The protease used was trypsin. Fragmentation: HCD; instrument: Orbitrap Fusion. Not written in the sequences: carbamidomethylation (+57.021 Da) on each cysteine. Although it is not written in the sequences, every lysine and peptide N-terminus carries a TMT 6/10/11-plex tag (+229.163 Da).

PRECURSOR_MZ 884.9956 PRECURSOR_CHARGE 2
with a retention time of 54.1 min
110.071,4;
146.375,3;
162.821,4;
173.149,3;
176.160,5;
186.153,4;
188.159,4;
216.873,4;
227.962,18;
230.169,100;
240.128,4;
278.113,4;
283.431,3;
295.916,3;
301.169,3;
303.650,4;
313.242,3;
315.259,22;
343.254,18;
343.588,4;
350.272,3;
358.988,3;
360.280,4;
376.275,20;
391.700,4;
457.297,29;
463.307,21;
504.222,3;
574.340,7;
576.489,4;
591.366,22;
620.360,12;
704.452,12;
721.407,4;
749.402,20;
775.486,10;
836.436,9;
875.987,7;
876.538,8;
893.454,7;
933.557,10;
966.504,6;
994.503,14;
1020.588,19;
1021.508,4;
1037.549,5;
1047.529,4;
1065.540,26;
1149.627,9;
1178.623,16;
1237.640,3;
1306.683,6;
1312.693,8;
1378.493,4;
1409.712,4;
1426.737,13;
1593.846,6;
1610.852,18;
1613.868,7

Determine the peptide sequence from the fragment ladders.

Neutral mass 1767.977 Da (precursor m/z 884.9956, 2+).

y ions in order from the C-terminus, measured from water plus a proton (19.018):
y1 376.275: +357.257 = K(+229.16)
y2 463.307: +87.032 = S
y3 591.366: +128.059 = Q
y4 704.452: +113.086 = L/I
y5 775.486: +71.034 = A
y6 876.538: +101.052 = T
y7 933.557: +57.019 = G
y8 1020.588: +87.031 = S
y9 1149.627: +129.039 = E
y10 1312.693: +163.066 = Y
y11 1426.737: +114.044 = N
What remains between the final y ion and the whole peptide (MH+)? 342.25 = L/I with the terminal +229.16

Beginning at a proton (1.007), read the b ions from the N-terminus:
b1 343.254: +342.247 = L/I with the terminal +229.16
b2 457.297: +114.043 = N
b3 620.360: +163.063 = Y
b4 749.402: +129.042 = E
b5 836.436: +87.034 = S
b6 893.454: +57.018 = G
b7 994.503: +101.049 = T
b8 1065.540: +71.037 = A
b9 1178.623: +113.083 = L/I
b10 1306.683: +128.060 = Q
The last b ion falls 444.29 short of MH+ minus water, which corresponds to maybe K(+229.16) + S; order not shown

The matching sequence is INYESGTAIQSK, which has a calculated mass of 1767.977 Da. The masses do not tell L from I, so that choice is not read from the ladders.

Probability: 0.99
Ions assigned: cleaved tag (230.169) | b2 (457.297) | b8 (1065.540) | y3 (591.366) | a1 (315.259) | y2 (463.307) | b4 (749.402) | y1 (376.275) | y8 (1020.588) | b1 (343.254) | b9 (1178.623) | b7 (994.503) | y11 (1426.737) | b3 (620.360) | y4 (704.452) | y7 (933.557) | y5 (775.486) | y9 (1149.627) | b5 (836.436) | y10 (1312.693) | y6 (876.538) | prec-H2O(2+) (875.987) | y3-NH3 (574.340) | b6 (893.454) | a7 (966.504) | b10 (1306.683) | a8 (1037.549) | internal-NY (278.113) | b8-H2O (1047.529) | a4 (721.407) | y11-NH3 (1409.712)